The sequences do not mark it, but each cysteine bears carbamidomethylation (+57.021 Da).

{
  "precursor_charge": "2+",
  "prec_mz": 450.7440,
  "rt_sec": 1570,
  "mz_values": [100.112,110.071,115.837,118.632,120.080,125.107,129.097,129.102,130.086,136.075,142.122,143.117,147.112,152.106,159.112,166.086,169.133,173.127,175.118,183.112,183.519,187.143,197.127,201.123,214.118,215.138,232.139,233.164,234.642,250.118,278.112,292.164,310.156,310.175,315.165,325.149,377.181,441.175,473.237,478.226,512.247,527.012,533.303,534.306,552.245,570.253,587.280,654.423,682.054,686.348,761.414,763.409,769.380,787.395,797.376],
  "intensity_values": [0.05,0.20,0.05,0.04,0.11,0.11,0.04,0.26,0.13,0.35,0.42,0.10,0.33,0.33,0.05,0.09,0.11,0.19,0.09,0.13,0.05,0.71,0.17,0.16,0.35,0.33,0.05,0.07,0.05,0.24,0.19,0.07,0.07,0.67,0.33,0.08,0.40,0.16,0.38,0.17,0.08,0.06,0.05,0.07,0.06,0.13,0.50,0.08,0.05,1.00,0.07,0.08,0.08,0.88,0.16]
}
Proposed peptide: LTVNYYK (firm, 99%)
Modifications: none | Formula: C43H65N9O12 | Calculated mass: 899.4753 Da | Precursor error: -2.0 ppm | Cleavages seen: 6 of 6 | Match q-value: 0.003 | Observed mass: 899.473 Da
Labelled peaks:
y1-H2O	129.102
y1-NH3	130.086
imm Y	136.075
y1	147.112
internal TV-CO	173.127
internal TV-H2O	183.112
a2	187.143
b2-H2O	197.127
internal TV	201.123
internal VN	214.118
b2	215.138
internal NY-CO	250.118
internal NY	278.112
y2-H2O	292.164
y2	310.175
internal TVN	315.165
internal VNY	377.181
internal NYY	441.175
y3	473.237
internal TVNY	478.226
y4-NH3	570.253
y4	587.280
y5	686.348
y6-H2O	769.380
y6	787.395

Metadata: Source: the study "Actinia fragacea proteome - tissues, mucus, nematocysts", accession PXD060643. This one is from Actinia fragacea. SDT lysis with sonication (tissues homogenised), FASP with trypsin digestion, C18 desalting; nano-LC-MS/MS on PepMap C18 column, Q Exactive HF, positive mode, data-dependent top-15 acquisition. The sample was digested using trypsin. Acquired on Q Exactive HF.